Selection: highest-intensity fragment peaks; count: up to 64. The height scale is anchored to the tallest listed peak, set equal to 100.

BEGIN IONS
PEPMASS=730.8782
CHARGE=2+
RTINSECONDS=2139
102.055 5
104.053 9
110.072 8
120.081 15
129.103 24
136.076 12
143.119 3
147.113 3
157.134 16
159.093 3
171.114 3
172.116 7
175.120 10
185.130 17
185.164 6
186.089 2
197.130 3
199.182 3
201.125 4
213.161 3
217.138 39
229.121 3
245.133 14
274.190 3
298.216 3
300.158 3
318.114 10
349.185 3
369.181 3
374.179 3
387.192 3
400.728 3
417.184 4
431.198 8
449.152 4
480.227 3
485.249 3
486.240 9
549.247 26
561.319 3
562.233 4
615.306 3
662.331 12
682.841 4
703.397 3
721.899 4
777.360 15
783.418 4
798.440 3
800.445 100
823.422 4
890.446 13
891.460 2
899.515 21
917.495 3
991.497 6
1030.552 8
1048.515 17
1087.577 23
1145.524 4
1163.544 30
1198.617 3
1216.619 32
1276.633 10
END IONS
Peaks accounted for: 175.120 = y1; 274.190 = y2; 561.319 = y4; 703.397 = y6; 800.445 = y7; 400.728 = y7^2; 899.515 = y8; 1030.552 = y9; 1087.577 = y10; 1216.619 = y11; 245.133 = b2; 374.179 = b3; 431.198 = b4; 562.233 = b5; 783.418 = y7-NH3; 1198.617 = y11-H2O; 217.138 = a2; 197.130 = internal-VP; 201.125 = internal-TV; 300.158 = internal-IEG; 318.114 = internal-EGM; 417.184 = internal-EGMV; 102.055 = imm. E; 104.053 = imm. M; 159.093 = imm. W
Putative peptide: MIEGMVPAAWTVR (very strong, 99%)
Mods: none | Molecular formula: C65H105N17O17S2 | Explained intensity: 50% | Bond coverage: 9 of 12 | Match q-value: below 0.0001 | From protein: Transferase (DVU_0348, Q72F66) | Residues: 176-188 | Precursor neutral mass: 1459.742 Da

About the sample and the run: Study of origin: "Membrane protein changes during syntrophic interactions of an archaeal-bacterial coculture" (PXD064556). Species in the dataset: Nitratidesulfovibrio vulgaris str. Hildenborough and Methanococcus maripaludis S2. Conditions of this sample: material: whole cells; medium: CCMA medium, anaerobic, 37 °C; time: stationary phase. Digestion protease: trypsin. MS instrument: Orbitrap Exploris 480 | fragmentation: HCD.